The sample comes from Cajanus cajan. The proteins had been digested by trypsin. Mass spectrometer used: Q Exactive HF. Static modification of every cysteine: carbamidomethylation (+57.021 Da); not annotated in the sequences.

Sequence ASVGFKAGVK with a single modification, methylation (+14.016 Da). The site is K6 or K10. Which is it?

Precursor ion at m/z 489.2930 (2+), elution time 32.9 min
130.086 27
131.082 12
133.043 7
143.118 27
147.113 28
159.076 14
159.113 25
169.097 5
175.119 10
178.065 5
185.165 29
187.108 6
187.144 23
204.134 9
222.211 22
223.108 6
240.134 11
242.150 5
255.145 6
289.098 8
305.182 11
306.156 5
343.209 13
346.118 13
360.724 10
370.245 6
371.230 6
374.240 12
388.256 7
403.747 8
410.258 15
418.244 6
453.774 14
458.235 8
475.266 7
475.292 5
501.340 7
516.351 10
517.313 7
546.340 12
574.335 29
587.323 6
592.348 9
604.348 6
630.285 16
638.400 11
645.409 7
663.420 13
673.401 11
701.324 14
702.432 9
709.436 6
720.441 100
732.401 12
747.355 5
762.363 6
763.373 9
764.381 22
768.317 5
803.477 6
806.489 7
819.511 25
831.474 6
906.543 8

Ion evidence (y1 at 147.113, y4 at 374.240 and b8 at 732.401) fits K6, not K10. Modification site K6, peptide ASVGFK(+14.02)AGVK.

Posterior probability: 85%
Ion assignments: 130.086 [y1-17] | 131.082 [a2] | 147.113 [y1] | 159.076 [b2] | 159.113 [internal SV-28] | 169.097 [internal SV-18] | 187.108 [internal SV] | 240.134 [b3-18] | 360.724 [y7(2+)] | 370.245 [internal K(+14.02)AGV] | 374.240 [y4] | 410.258 [y8(2+)] | 418.244 [internal GFK(+14.02)A] | 453.774 [y9(2+)] | 516.351 [y5] | 587.323 [b6-17] | 604.348 [b6] | 663.420 [y6] | 720.441 [y7] | 732.401 [b8] | 803.477 [a9] | 819.511 [y8] | 831.474 [b9] | 906.543 [y9]